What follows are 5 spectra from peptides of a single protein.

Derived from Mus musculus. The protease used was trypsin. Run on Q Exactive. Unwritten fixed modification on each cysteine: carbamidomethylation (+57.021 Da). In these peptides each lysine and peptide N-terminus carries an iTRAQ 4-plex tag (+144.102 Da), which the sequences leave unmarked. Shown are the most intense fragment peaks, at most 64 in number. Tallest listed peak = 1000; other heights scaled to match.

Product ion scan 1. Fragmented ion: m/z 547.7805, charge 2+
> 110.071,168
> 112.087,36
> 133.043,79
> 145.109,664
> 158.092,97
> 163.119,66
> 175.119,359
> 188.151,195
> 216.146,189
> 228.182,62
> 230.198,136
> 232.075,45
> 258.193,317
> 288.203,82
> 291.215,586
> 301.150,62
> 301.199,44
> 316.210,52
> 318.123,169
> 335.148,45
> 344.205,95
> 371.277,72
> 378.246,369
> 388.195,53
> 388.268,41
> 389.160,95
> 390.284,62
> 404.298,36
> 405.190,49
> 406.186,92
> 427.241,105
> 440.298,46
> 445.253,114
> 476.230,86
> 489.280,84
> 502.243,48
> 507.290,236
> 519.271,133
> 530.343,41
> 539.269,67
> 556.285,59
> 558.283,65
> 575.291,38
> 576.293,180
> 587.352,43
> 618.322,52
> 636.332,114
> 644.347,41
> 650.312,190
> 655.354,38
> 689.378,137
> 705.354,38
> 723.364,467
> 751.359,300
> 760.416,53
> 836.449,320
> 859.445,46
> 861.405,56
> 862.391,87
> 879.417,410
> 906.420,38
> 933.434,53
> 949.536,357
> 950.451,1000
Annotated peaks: y1 +R 175.119, y2 +C 335.148, y3 +A 406.186, y4 +L 519.271, y5 +M 650.312, y6 +T 751.359, y7 +Q 879.417, b1 +A 216.146, b2 +Q 344.205, b3 +T 445.253, b4 +M 576.293, b5 +L 689.378, b6 +A 760.416, y1-NH3 158.092, y2-NH3 318.123, y3-NH3 389.160, y4-NH3 502.243, y7-H2O 861.405, y7-NH3 862.391, b3-H2O 427.241, b4-H2O 558.283, a1 188.151, a2 316.210, p-NH3^2 539.269, imm(R-NH3) 112.087, imm(C(cam)) 133.043, whole tag 145.109
Assignment: AQTMLACR - confident

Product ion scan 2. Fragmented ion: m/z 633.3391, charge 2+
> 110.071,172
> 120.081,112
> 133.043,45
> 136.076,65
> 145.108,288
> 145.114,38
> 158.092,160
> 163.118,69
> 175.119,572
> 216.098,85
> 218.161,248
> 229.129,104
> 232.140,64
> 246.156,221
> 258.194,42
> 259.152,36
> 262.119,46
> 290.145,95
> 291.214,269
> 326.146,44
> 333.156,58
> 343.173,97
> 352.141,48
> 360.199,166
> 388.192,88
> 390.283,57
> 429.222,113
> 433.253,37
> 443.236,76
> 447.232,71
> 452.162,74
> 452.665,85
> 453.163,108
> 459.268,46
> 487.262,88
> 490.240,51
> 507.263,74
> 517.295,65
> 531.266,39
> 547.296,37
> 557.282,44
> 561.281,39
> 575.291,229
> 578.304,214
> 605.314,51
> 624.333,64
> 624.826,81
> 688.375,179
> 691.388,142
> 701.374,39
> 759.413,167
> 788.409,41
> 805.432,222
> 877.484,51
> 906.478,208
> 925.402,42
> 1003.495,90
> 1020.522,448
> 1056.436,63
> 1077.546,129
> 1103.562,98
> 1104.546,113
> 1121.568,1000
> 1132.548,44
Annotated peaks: y1 +R 175.119, y4 +FNA 507.263, y5 +A 578.304, y6 +L 691.388, y7 +N 805.432, b1 +T 246.156, b2 +N 360.199, b4 +TN 575.291, b5 +L 688.375, b6 +A 759.413, b7 +F 906.478, b8 +N 1020.522, y1-NH3 158.092, y2-NH3 229.129, y4-NH3 490.240, y5-NH3 561.281, y7-NH3 788.409, b2-NH3 343.173, b3-H2O 443.236, b4-H2O 557.282, b8-NH3 1003.495, a1 218.161, a3 433.253, a4 547.296, p-H2O^2 624.333, p-NH3^2 624.826, int(NT) 216.098, int(FN) 262.119, int(AFN) 333.156, imm(F) 120.081, whole tag 145.108
Assignment: TNTNLAFNAR - confident

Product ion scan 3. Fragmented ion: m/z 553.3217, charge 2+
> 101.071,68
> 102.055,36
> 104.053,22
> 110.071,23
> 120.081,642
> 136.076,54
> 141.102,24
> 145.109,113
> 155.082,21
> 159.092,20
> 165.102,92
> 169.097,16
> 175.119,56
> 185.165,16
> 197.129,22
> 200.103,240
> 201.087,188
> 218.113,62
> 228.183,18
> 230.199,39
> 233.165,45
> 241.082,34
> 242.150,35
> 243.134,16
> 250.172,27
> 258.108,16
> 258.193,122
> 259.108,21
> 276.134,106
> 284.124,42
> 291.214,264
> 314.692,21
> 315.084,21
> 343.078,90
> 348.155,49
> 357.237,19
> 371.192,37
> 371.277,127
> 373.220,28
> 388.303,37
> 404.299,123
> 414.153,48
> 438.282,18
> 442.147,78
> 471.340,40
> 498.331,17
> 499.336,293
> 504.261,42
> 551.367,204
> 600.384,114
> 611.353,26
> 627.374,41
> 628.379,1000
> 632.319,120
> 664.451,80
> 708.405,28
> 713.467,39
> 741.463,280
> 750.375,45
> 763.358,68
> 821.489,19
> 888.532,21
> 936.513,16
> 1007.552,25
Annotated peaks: y2 +QA 218.113, b1 +I 258.193, b2 +L 371.277, b3 +Q 499.336, b4 +E 628.379, b5 +I 741.463, b6 +F 888.532, y2-H2O 200.103, y2-NH3 201.087, y3-NH3 348.155, b4-NH3 611.353, a1 230.199, a3 471.340, a4 600.384, a5 713.467, int(LQ) 242.150, int(EI) 243.134, int(QE) 258.108, int(FQ) 276.134, int(LQE) 371.192, imm(Q) 101.071, imm(E) 102.055, imm(F) 120.081, whole tag 145.109
Assignment: ILQEIFQA - confident

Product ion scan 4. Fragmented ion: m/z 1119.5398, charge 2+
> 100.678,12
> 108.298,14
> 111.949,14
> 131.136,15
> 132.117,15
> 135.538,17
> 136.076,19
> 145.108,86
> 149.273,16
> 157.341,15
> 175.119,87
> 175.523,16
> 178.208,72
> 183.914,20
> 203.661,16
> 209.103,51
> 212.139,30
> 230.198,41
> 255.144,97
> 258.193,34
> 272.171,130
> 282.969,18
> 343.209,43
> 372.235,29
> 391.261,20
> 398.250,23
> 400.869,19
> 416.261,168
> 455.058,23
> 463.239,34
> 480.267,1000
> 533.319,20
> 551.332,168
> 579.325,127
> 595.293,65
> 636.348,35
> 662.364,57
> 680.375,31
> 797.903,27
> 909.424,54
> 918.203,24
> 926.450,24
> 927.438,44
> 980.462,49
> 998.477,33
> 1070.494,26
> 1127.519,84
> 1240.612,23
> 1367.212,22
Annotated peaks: y1 +R 175.119, y2 +P 272.171, y3 +A 343.209, y4 +H 480.267, y5 +N[Deamidated] 595.293, y8 +PYA 926.450, y10 +SG 1070.494, y11 +G 1127.519, y12 +I 1240.612, b1 +L 258.193, b3 +TG 416.261, b4 +Y 579.325, b5 +T 680.375, b7 +CS 927.438, b8 +A 998.477, y2-NH3 255.144, y4-NH3 463.239, b3-H2O 398.250, b5-H2O 662.364, b7-H2O 909.424, b8-H2O 980.462, a1 230.198, a4 551.332, int(HA) 209.103, imm(Y) 136.076, whole tag 145.108
Assignment: LTGYTCSAIGSGPYAN[Deamidated]HAPR - confident

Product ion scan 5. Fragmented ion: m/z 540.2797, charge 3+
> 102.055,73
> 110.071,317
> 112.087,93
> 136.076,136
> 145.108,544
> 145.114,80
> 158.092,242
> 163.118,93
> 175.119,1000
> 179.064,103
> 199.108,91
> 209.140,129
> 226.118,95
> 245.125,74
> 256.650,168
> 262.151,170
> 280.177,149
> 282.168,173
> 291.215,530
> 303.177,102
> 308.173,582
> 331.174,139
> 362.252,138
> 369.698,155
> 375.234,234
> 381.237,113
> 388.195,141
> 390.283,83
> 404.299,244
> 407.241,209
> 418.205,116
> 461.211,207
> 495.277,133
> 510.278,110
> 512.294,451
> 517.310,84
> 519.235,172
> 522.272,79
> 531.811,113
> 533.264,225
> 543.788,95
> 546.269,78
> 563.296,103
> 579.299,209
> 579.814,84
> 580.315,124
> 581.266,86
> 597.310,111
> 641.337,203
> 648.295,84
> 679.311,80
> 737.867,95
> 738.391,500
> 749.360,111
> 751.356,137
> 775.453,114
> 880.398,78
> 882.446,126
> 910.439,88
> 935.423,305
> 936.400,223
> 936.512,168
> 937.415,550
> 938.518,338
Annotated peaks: y1 +R 175.119, y2 +S 262.151, y5 +AEA 533.264, y6 +N[Deamidated] 648.295, y10^2 579.814, b3 +SND 461.211, b8^2 543.788, b9^2 +A 579.299, y1-NH3 158.092, y2-NH3 245.125, imm(E) 102.055, imm(R-NH3) 112.087, whole tag 145.108
Assignment: SNDLQIRN[Deamidated]AEASR - confident

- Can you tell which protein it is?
  Tektin-5 (Tekt5, G5E8A8).

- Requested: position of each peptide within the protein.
  SNDLQIRNAEASR (98-110), TNTNLAFNAR (337-346), ILQEIFQA (364-371), AQTMLACR (392-399), LTGYTCSAIGSGPYANHAPR (482-501).

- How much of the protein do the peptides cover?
  59 of 557 residues (11%).